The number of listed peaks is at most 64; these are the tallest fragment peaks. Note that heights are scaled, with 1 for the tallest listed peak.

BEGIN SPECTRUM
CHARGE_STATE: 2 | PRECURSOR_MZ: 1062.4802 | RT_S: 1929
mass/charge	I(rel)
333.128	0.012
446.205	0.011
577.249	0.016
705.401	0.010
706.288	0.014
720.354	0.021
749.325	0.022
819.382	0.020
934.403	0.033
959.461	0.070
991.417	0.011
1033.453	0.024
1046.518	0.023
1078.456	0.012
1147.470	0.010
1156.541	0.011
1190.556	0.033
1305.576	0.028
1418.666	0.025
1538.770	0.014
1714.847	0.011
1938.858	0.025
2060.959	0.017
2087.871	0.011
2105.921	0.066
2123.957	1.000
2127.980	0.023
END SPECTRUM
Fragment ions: 333.128 b3 | 446.205 b4 | 577.249 b5 | 706.288 b6 | 749.325 y6 | 819.382 b7 | 934.403 b8 | 959.461 y8 | 991.417 b9 | 1078.456 b10 | 1147.470 b11-18 | 1190.556 y11 | 1305.576 y12 | 1418.666 y13 | 1938.858 y17 | 2123.957 prec
Leading candidate: ANM(+15.99)LMQ(+0.98)LDGSSPIC(+57.02)EDIGR
Probability: 0.95
Other candidates: nothing close
PTMs: oxidation on M3, deamidation on Q6 and carbamidomethylation on C14
Chemical formula: C85H142N24O33S3
Matched intensity: 85%
Bond coverage: 11 of 18
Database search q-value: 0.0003
Neutral mass: 2122.946 Da

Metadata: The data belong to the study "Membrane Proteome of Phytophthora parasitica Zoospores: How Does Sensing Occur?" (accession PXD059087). organism=Phytophthora nicotianae. Peptides were produced with trypsin as the protease. Spectrometer: timsTOF Pro.